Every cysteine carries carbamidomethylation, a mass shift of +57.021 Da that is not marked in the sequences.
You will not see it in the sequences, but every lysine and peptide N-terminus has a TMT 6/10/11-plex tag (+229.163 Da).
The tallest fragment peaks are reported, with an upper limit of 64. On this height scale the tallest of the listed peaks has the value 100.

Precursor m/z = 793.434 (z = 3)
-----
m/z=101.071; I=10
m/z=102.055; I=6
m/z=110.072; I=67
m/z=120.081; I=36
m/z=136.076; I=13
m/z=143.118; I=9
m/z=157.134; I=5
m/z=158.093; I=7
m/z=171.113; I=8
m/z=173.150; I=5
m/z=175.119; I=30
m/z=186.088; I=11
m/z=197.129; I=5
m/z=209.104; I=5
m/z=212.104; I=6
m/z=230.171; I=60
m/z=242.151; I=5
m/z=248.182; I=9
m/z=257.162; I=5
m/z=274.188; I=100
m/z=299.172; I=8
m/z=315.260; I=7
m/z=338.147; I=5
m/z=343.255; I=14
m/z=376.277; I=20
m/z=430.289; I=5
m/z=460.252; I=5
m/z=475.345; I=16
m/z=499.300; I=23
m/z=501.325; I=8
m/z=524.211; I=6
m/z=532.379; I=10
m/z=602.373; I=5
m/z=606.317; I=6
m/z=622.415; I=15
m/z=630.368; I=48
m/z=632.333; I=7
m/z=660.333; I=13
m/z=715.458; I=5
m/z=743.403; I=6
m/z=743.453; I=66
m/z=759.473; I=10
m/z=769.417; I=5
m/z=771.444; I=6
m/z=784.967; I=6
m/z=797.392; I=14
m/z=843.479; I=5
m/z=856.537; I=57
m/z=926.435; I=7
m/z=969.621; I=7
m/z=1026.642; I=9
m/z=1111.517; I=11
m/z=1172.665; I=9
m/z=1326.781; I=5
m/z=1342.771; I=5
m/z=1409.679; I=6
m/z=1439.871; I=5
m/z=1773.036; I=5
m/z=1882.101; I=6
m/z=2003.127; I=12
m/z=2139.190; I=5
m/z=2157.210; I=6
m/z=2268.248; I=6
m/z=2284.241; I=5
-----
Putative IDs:
1. LSAELLLGQLNAEHAEADVR 99%
PTMs: only the fixed ones
Formula: C100[13C]4H173N28[15N]O34
Calculated mass: 2377.2804 Da
Matched intensity: 68%
Bond coverage: 15 of 19
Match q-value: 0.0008
Observed mass: 2377.280 Da
Fragment matches:
m/z 175.119: y1
m/z 274.188: y2
m/z 460.252: y4
m/z 660.333: y6
m/z 797.392: y7
m/z 926.435: y8
m/z 1111.517: y10
m/z 1409.679: y13
m/z 343.255: b1
m/z 430.289: b2
m/z 501.325: b3
m/z 630.368: b4
m/z 743.453: b5
m/z 856.537: b6
m/z 969.621: b7
m/z 1026.642: b8
m/z 158.093: y1-NH3
m/z 257.162: y2-NH3
m/z 315.260: a1
m/z 602.373: a4
m/z 715.458: a5
m/z 143.118: LG-CO internal
m/z 171.113: LG internal
m/z 186.088: GQ internal
m/z 209.104: HA internal
m/z 242.151: QL internal
m/z 299.172: LGQ internal
m/z 338.147: AEH internal
m/z 101.071: imm(Q)
m/z 102.055: imm(E)
m/z 110.072: imm(H)
m/z 230.171: tag ion

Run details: Species of origin: Homo sapiens. Conditions of this sample: strain: iPSC line with NKX2-1 GFP and SFTPC tdTomato reporters; material: iPSC-derived alveolar epithelial type 2 cells; genotype: doxycycline-inducible KRAS G12D in AAVS1; extract: whole proteome; tmt mix: doxycycline vs vehicle. Enzyme used for proteolysis: trypsin. Tandem mass spectra were obtained on Q Exactive HF-X. Charge deconvolution was applied to those fragments whose charge was readable.